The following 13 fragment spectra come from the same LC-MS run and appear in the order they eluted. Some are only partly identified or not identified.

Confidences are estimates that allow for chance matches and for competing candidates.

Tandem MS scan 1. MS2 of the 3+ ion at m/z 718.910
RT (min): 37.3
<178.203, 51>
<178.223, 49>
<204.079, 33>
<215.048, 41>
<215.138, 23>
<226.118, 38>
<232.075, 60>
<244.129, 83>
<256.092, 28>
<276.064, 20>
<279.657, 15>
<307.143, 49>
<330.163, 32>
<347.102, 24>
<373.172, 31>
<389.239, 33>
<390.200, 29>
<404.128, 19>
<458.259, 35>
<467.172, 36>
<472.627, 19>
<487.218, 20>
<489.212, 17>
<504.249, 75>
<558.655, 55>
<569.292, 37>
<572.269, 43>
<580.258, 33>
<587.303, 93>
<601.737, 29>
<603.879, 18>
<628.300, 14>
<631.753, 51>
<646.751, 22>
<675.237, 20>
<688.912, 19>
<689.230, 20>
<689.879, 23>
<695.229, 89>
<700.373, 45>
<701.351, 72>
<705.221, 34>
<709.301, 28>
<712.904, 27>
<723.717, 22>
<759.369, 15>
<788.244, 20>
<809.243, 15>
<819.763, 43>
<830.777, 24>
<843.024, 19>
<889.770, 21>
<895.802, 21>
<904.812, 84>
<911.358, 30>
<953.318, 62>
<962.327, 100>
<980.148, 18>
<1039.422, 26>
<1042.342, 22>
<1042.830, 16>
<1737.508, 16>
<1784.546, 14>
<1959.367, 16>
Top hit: AC(cam)DGINDC(cam)GDQSDELC(cam)C(cam)K, carrying a calcium ion in place of two protons (+37.947 Da) at an undetermined site, probability 90%
Fragment ions:
a2: 204.08
b2: 232.08
y2: 307.14
b3: 347.10
b4: 404.13
y3: 467.17
y4: 580.26
y17³⁺: 695.23
y11²⁺: 705.22
y5: 709.30
precursor-H2O³⁺: 712.90
y13²⁺: 819.76
y15-H2O²⁺: 895.80
y15²⁺: 904.81
y7: 911.36
y16-H2O²⁺: 953.32
y16²⁺: 962.33
y8: 1039.42
y17²⁺: 1042.34

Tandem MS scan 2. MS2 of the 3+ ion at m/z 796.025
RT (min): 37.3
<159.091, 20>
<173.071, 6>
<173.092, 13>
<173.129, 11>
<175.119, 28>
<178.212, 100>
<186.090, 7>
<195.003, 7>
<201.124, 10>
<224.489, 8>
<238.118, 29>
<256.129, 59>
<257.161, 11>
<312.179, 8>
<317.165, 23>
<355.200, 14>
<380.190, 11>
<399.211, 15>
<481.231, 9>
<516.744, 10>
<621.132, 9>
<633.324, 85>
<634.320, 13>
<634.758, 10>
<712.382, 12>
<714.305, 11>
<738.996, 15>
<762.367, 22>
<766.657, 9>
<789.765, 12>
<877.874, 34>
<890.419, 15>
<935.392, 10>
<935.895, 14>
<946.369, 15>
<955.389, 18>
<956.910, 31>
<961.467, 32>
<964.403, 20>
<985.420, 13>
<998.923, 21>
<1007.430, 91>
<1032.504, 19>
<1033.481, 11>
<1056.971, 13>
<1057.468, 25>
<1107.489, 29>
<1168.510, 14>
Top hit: ATTVTGTPC(cam)QEWAAQEPHSHR, carrying a sodium ion in place of a proton (+21.982 Da) at an undetermined site, probability 90%
Fragment ions:
imm W: 159.09
b2: 173.09
TV-CO internal: 173.13
y1: 175.12
TV internal: 201.12
b3-H2O: 256.13
y2: 312.18
y5²⁺: 317.17
b4-H2O: 355.20
y3: 399.21
y8²⁺: 481.23
y9²⁺: 516.74
y5: 633.32
y6: 762.37
y14²⁺: 877.87
y7: 890.42
y16²⁺: 956.91
y8: 961.47
b18-H2O²⁺: 985.42
y17-NH3²⁺: 998.92
y17²⁺: 1007.43
y9: 1032.50
y18²⁺: 1056.97
y18²⁺ iso1: 1057.47
y19²⁺: 1107.49
b11: 1168.51

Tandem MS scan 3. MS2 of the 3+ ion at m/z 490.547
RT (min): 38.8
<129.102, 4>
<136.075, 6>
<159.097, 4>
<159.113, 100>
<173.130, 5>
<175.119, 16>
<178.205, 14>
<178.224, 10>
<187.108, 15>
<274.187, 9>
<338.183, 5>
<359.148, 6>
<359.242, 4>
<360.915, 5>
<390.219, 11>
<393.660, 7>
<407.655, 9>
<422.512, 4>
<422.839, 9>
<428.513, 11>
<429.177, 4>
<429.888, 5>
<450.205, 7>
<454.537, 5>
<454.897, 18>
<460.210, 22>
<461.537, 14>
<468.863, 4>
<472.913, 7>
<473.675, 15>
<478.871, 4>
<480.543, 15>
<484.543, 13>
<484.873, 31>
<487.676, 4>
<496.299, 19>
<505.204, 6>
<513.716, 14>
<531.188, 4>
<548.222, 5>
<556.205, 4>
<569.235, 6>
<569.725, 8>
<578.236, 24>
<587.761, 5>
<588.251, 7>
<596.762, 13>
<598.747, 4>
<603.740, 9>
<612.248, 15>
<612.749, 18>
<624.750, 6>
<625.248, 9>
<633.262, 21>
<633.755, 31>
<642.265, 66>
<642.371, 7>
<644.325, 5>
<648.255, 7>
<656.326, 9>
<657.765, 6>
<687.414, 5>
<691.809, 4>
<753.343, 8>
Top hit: SVQEFANC(cam)HLAR + a calcium ion in place of two protons (+37.947 Da) (site open), probability 90%
Fragment ions:
a2: 159.11
y1: 175.12
b2: 187.11
y3: 359.24
y10³⁺: 428.51
y11³⁺: 461.54
precursor-H2O³⁺: 484.54
precursor-NH3³⁺: 484.87
y4: 496.30
b9²⁺: 556.21
y9-H2O²⁺: 569.24
y9-NH3²⁺: 569.73
y9²⁺: 578.24
b10-H2O²⁺: 603.74
b10²⁺: 612.75
y10-H2O²⁺: 633.26
y10-NH3²⁺: 633.76
y10²⁺: 642.27
b11²⁺: 648.26
y5: 656.33
y11²⁺: 691.81
y6-NH3: 753.34

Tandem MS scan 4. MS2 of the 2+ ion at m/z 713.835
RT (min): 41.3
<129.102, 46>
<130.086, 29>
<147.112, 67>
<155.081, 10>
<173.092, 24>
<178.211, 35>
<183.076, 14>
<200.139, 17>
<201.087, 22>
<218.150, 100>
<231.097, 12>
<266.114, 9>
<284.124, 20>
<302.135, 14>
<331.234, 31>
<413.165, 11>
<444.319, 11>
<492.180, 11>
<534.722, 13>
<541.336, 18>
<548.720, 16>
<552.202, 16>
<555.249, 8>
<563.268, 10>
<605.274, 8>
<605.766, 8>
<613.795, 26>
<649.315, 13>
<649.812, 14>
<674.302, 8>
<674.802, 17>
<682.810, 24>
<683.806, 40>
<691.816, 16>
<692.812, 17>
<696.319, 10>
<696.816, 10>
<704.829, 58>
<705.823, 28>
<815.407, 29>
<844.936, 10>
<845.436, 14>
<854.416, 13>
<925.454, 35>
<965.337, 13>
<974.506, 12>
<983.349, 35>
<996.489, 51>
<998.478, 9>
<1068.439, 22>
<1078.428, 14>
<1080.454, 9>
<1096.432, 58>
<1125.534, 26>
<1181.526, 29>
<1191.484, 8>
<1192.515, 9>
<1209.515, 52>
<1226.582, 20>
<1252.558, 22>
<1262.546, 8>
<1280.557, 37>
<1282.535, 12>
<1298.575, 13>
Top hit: unidentified

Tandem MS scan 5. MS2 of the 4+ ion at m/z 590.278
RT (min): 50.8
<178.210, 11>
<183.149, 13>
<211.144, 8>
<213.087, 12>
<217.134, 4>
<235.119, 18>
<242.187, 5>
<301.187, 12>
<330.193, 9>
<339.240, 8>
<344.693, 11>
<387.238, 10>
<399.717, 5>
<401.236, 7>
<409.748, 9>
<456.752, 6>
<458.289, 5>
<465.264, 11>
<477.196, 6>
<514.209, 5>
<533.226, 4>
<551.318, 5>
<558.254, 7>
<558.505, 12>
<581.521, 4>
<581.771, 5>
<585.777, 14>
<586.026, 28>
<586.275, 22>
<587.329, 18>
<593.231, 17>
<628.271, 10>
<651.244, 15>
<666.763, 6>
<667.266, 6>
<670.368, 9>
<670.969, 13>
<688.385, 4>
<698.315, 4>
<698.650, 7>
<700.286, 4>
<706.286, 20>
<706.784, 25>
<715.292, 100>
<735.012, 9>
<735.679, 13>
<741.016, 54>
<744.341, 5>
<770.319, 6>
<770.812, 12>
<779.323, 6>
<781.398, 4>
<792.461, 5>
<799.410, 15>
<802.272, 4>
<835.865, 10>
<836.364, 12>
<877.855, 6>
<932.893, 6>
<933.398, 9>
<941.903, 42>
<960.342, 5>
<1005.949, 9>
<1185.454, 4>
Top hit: HPLKPDIQPFPQSASESC(cam)PGK, carrying a calcium ion in place of two protons (+37.947 Da) at an undetermined site, probability 90%
Fragment ions:
PL-CO internal: 183.15
PL internal: 211.14
PD internal: 213.09
b2: 235.12
LK internal: 242.19
y3: 301.19
b3-H2O: 330.19
PLK internal: 339.24
b6²⁺: 344.69
b7²⁺: 401.24
b8-NH3²⁺: 456.75
b4-H2O: 458.29
b8²⁺: 465.26
PLKPD internal: 551.32
precursor-H2O⁴⁺: 585.78
precursor-NH3⁴⁺: 586.03
precursor-NH3⁴⁺ iso1: 586.28
b10²⁺: 587.33
y11²⁺: 593.23
y12²⁺: 666.76
y12²⁺ iso1: 667.27
b6-H2O: 670.37
y18³⁺: 670.97
b6: 688.39
y13-H2O²⁺: 706.29
y13-NH3²⁺: 706.78
y13²⁺: 715.29
y20³⁺: 741.02
y14-H2O²⁺: 770.32
y14-NH3²⁺: 770.81
y14²⁺: 779.32
y7: 802.27
y15²⁺: 835.87
y15²⁺ iso1: 836.36
y17-H2O²⁺: 932.89
y17-NH3²⁺: 933.40
y17²⁺: 941.90
y9: 960.34
y18²⁺: 1005.95
y11: 1185.45

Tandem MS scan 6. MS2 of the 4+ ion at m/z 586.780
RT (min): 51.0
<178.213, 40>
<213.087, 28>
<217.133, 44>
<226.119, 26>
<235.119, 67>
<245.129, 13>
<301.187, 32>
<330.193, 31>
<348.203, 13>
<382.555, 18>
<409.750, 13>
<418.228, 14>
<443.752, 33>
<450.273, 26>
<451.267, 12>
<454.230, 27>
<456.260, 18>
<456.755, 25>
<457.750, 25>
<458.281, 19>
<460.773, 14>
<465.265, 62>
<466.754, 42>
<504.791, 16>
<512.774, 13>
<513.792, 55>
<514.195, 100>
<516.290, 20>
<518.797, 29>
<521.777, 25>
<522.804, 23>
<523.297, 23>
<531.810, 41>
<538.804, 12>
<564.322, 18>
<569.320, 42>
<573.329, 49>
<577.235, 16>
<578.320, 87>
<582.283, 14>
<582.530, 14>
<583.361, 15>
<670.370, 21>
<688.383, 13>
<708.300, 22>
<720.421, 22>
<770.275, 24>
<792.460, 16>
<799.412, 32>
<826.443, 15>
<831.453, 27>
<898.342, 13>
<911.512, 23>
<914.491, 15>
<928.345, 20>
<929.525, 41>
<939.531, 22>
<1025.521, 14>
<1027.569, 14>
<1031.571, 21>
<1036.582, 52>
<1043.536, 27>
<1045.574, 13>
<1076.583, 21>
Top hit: HPLKPDIQPFPQSASESC(cam)PGK plus an aluminium ion in place of three protons (+23.958 Da), site not determined, probability 40%
Fragment ions:
b2: 235.12
y3: 301.19
b3-H2O: 330.19
b3: 348.20
PDIQ internal: 454.23
b8-H2O²⁺: 456.26
b8-NH3²⁺: 456.76
b8²⁺: 465.27
b9-H2O²⁺: 504.79
b9²⁺: 513.79
y11-H2O²⁺: 577.24
b10-H2O²⁺: 578.32
precursor-H2O⁴⁺: 582.28
precursor-NH3⁴⁺: 582.53
b6-H2O: 670.37
b6: 688.38
y13²⁺: 708.30
y7-H2O: 770.28
b8-H2O: 911.51
y9-H2O: 928.35
b8: 929.53

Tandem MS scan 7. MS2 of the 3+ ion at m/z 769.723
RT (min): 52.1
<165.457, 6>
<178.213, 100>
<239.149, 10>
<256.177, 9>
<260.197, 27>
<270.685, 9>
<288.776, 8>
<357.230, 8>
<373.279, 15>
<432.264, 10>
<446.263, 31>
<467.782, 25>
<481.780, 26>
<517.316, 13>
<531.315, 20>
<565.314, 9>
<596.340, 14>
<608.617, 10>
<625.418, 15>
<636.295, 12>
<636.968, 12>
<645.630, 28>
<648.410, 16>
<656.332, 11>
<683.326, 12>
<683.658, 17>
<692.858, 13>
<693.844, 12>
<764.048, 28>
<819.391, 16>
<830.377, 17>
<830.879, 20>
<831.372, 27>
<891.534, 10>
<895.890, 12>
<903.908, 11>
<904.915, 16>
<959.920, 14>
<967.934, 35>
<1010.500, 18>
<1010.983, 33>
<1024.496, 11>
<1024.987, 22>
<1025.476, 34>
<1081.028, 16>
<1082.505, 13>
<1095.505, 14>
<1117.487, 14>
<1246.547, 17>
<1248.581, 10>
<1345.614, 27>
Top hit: VRQLKEHAVEGDC(cam)DFQLLK + a sodium ion in place of a proton (+21.982 Da) (site open), probability 90%
Fragment ions:
b2-NH3: 239.15
b2: 256.18
y2: 260.20
y3: 373.28
b7²⁺: 446.26
b8²⁺: 481.78
b9²⁺: 531.32
b5: 625.42
y5: 648.41
b12²⁺: 692.86
precursor-NH3³⁺: 764.05
b14²⁺: 830.38
b14²⁺ iso1: 830.88
b15²⁺: 903.91
b16²⁺: 967.93
b17²⁺: 1024.50
b18²⁺: 1081.03
y9: 1095.51
y10: 1246.55
y11: 1345.61

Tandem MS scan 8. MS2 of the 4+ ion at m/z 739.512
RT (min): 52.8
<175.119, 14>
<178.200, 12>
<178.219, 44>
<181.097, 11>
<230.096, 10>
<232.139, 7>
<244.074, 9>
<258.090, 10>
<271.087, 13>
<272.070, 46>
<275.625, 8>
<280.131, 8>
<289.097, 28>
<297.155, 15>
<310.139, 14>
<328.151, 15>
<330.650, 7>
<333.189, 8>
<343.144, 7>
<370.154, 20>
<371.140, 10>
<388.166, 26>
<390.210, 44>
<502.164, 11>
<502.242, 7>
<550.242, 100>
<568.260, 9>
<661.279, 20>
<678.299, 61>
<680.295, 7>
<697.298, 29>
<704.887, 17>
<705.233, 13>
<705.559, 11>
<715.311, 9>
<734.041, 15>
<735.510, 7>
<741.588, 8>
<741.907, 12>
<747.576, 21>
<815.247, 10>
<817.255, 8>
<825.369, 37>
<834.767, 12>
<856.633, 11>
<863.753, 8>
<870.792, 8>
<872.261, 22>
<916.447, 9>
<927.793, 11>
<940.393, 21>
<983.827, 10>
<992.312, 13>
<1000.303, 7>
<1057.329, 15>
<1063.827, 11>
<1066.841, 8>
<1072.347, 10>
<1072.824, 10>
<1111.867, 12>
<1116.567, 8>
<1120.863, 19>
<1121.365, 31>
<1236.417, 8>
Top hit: QC(cam)VPTEPC(cam)EDAEDDC(cam)GNDFQC(cam)GTGR with a calcium ion in place of two protons (+37.947 Da) (unlocalised), probability 90%
Fragment ions:
y1: 175.12
PC(cam)-CO internal: 230.10
y2: 232.14
PC(cam) internal: 258.09
b2-H2O: 271.09
b2-NH3: 272.07
y5²⁺: 275.63
b2: 289.10
PTE-H2O internal: 310.14
PTE internal: 328.15
y6-H2O²⁺: 330.65
y3: 333.19
b3-H2O: 370.15
b3-NH3: 371.14
b3: 388.17
y4: 390.21
PC(cam)ED internal: 502.16
y5: 550.24
b5-H2O: 568.26
y6-NH3: 661.28
y6: 678.30
b6-H2O: 697.30
b6: 715.31
y7: 825.37
y14²⁺: 834.77
y16²⁺: 927.79
y8: 940.39
y17-NH3²⁺: 983.83
y17²⁺: 992.31
y18-NH3²⁺: 1063.83
y18²⁺: 1072.35
y19-H2O²⁺: 1111.87
y19²⁺: 1120.86
y19²⁺ iso1: 1121.37

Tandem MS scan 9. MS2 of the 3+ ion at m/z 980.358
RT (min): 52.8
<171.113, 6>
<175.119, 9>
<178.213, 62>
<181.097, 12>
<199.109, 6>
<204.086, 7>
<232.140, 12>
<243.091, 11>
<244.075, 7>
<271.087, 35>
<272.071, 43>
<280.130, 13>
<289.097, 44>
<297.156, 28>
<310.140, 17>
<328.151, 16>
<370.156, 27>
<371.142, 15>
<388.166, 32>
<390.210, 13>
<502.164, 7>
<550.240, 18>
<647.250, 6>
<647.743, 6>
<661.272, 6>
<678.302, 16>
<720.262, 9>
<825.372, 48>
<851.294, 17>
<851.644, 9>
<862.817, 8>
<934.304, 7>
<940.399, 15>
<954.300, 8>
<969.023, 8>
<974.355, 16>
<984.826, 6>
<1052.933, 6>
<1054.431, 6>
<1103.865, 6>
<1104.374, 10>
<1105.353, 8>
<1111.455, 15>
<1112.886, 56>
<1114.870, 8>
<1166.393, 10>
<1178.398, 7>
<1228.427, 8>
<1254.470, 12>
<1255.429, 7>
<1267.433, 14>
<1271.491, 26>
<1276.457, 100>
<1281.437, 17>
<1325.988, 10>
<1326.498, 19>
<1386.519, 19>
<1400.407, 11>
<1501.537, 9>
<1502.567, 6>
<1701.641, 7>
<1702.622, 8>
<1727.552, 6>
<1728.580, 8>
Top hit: QC(cam)VPTEPC(cam)EDAEDDC(cam)GNDFQC(cam)GTGR + a sodium ion in place of a proton (+21.982 Da) (site open), probability 90%
Fragment ions:
PT-CO internal: 171.11
y1: 175.12
PT-H2O internal: 181.10
PT internal: 199.11
y2: 232.14
b2-H2O: 271.09
b2-NH3: 272.07
b2: 289.10
PTE-H2O internal: 310.14
PTE internal: 328.15
b3-H2O: 370.16
b3-NH3: 371.14
b3: 388.17
y4: 390.21
y5: 550.24
y6-NH3: 661.27
y6: 678.30
y7: 825.37
y8: 940.40
precursor-H2O³⁺: 974.36
y9: 1054.43
y19-H2O²⁺: 1103.87
y19-NH3²⁺: 1104.37
y10: 1111.46
y19²⁺: 1112.89
y11-NH3: 1254.47
y11: 1271.49
y22²⁺: 1276.46
y23²⁺: 1325.99
y23²⁺ iso1: 1326.50
y12: 1386.52
y13: 1501.54
y15: 1701.64

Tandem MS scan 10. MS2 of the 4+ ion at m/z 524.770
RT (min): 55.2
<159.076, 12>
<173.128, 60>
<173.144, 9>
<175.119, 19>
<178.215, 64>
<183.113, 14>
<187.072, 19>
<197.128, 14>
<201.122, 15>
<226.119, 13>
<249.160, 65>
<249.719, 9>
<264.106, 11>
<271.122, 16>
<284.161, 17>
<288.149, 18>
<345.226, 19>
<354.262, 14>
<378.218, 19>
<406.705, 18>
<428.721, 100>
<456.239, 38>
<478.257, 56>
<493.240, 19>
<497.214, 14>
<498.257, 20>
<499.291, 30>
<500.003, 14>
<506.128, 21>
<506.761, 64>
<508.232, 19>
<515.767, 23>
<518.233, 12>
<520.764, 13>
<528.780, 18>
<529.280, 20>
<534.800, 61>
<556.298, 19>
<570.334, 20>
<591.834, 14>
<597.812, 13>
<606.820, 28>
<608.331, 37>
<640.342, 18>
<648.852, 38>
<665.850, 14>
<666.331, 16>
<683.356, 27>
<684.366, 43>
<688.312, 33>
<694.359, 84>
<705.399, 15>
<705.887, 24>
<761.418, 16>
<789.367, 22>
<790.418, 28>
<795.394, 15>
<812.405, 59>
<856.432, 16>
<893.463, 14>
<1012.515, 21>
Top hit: MRPSTDTIT(-h2o)VTVENSHGLR, probability 65%; else MRPSTDT(-h2o)ITVTVENSHGLR, probability 15%
Positional isomers that this scan does not fully resolve.
Fragment ions (top candidate):
y1: 175.12
b2-NH3: 271.12
T(-h2o)VT internal: 284.16
b2: 288.15
y3: 345.23
y7²⁺: 406.71
y16⁴⁺: 428.72
y8²⁺: 456.24
b9²⁺: 493.24
y9-NH3²⁺: 498.26
y9²⁺: 506.76
y10²⁺: 556.30
y11²⁺: 597.81
y6-NH3: 666.33
y6: 683.36
b6: 688.31
b7: 789.37
y7: 812.41
y16²⁺: 856.43
y8-H2O: 893.46
y9: 1012.52

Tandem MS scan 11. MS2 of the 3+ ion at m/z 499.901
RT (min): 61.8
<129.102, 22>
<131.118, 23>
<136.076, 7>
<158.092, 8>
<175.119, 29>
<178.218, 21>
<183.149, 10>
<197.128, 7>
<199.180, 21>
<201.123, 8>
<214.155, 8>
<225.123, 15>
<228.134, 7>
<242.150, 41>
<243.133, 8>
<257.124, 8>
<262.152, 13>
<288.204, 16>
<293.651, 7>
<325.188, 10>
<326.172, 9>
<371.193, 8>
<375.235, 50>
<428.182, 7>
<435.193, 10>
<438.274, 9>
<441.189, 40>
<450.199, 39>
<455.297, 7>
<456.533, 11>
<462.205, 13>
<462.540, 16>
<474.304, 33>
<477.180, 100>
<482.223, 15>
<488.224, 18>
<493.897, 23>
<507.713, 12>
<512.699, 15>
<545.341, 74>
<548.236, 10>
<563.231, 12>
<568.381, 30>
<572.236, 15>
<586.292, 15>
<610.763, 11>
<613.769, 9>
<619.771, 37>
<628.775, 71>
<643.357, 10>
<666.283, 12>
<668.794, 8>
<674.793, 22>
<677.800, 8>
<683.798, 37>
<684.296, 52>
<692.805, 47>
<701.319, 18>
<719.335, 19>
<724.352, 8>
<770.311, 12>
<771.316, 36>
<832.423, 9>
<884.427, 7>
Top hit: IQIEDGSGDAVLSR, carrying a calcium ion in place of two protons (+37.947 Da) at an undetermined site, probability 90%
Fragment ions:
y1-NH3: 158.09
y1: 175.12
LS internal: 201.12
a2: 214.16
b2-NH3: 225.12
b2: 242.15
IE internal: 243.13
y2: 262.15
QIE internal: 371.19
y3: 375.24
y13³⁺: 462.21
y13³⁺ iso1: 462.54
y4: 474.30
precursor-H2O³⁺: 493.90
y10²⁺: 507.71
y5: 545.34
y11-H2O²⁺: 563.23
y11²⁺: 572.24
y12-H2O²⁺: 619.77
y12²⁺: 628.78
y13-H2O²⁺: 683.80
y13-NH3²⁺: 684.30
y13²⁺: 692.81

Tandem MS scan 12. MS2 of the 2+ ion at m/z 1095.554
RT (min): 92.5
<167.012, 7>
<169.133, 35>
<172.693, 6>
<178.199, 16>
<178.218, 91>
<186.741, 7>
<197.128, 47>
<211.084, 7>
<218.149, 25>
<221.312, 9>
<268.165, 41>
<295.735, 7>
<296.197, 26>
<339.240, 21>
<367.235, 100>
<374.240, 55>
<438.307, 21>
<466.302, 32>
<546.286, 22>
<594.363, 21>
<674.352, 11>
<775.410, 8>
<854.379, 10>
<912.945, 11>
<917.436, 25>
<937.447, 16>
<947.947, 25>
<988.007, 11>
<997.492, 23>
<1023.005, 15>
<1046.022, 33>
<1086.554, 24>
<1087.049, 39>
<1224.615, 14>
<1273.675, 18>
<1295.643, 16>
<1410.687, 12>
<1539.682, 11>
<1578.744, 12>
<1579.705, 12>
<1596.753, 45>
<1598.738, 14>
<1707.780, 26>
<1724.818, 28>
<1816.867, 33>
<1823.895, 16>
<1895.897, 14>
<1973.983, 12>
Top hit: VPVAVQGEDAVQSLTQGDGVAK plus a sodium ion in place of a proton (+21.982 Da), site not determined, probability 90%
Fragment ions:
a2: 169.13
b2: 197.13
y2: 218.15
PVA internal: 268.17
b3: 296.20
a4: 339.24
b4: 367.24
y4: 374.24
a5: 438.31
b5: 466.30
y6: 546.29
b6: 594.36
y7: 674.35
b9: 917.44
y19²⁺: 947.95
y20²⁺: 997.49
y21²⁺: 1046.02
precursor-H2O²⁺: 1086.55
precursor-NH3²⁺: 1087.05
y13: 1273.68
y14: 1410.69
y16-H2O: 1578.74
y16-NH3: 1579.71
y16: 1596.75
y17-NH3: 1707.78
y17: 1724.82
b18: 1816.87
y18: 1823.90

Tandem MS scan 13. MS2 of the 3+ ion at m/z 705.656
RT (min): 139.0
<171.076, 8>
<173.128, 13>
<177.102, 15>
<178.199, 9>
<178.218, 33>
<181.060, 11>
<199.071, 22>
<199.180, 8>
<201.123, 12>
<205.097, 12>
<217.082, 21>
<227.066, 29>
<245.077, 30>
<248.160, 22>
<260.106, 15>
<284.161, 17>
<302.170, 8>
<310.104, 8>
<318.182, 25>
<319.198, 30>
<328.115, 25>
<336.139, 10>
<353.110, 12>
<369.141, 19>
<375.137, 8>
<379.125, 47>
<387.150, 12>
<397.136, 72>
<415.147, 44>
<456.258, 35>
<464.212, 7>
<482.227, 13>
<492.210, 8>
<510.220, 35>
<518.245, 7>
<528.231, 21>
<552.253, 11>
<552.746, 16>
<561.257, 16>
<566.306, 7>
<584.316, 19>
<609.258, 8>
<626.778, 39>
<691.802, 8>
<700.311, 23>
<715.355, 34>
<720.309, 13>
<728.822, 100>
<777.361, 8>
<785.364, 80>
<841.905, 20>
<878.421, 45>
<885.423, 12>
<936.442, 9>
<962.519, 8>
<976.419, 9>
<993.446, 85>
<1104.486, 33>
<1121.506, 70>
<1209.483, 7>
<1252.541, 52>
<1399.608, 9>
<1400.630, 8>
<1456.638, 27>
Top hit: EDTSLLGFMQDYMQHATK, probability 99%
Modifications: none; Share of listed intensity explained: 71%
Fragment ions:
SL-CO internal: 173.13
GF-CO internal: 177.10
SL internal: 201.12
GF internal: 205.10
a2: 217.08
b2-H2O: 227.07
b2: 245.08
y2: 248.16
MQ internal: 260.11
y3-NH3: 302.17
LGF internal: 318.18
y3: 319.20
b3-H2O: 328.12
GFM internal: 336.14
b4-H2O: 415.15
y4: 456.26
b5-H2O: 528.23
y9-H2O²⁺: 552.25
y9-NH3²⁺: 552.75
y9²⁺: 561.26
y5-H2O: 566.31
y5: 584.32
y10²⁺: 626.78
y11-NH3²⁺: 691.80
y11²⁺: 700.31
y6: 715.36
y12-NH3²⁺: 720.31
y12²⁺: 728.82
y13²⁺: 785.36
y14²⁺: 841.91
y7: 878.42
y15²⁺: 885.42
y8-NH3: 976.42
y8: 993.45
y9: 1121.51
y10: 1252.54
y11: 1399.61
y12: 1456.64

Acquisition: Derived from Macaca mulatta. Recorded for this sample: material: depleted plasma; health: cortical injury of primary motor cortex; time: 14 days after injury (before second infusion). Enzymatic digestion was performed using trypsin. Run on Orbitrap Fusion Lumos, fragmented with HCD.